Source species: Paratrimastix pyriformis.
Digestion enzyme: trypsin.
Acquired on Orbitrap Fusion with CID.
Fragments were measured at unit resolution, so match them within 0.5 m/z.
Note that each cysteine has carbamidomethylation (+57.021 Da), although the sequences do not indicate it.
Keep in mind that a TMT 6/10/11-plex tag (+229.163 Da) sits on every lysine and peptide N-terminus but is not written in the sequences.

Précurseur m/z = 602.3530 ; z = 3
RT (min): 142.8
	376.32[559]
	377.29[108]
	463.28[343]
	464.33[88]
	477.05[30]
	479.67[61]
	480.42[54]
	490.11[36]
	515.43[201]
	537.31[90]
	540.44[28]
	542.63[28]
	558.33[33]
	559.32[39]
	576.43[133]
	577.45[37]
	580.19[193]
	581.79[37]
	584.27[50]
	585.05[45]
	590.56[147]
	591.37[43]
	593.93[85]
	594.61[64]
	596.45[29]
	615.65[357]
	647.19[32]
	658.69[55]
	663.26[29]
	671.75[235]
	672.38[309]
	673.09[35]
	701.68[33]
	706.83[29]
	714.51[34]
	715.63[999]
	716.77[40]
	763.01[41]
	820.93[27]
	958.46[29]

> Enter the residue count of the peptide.
Residue count: 13.

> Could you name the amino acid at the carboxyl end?
K, lysine.

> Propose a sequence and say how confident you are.
SSLAQELAEALSK [99%]

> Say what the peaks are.
715.63 is b12(2+); 376.32 is y1; 615.65 is b10(2+); 463.28 is y2; 671.75 is b11(2+); 515.43 is b8(2+); 580.19 is b9(2+); 576.43 is y3; 377.29 is y1+i; 464.33 is y2+i; 577.45 is y3+i; 558.33 is y3-H2O; 701.68 is y11(2+); 958.46 is b7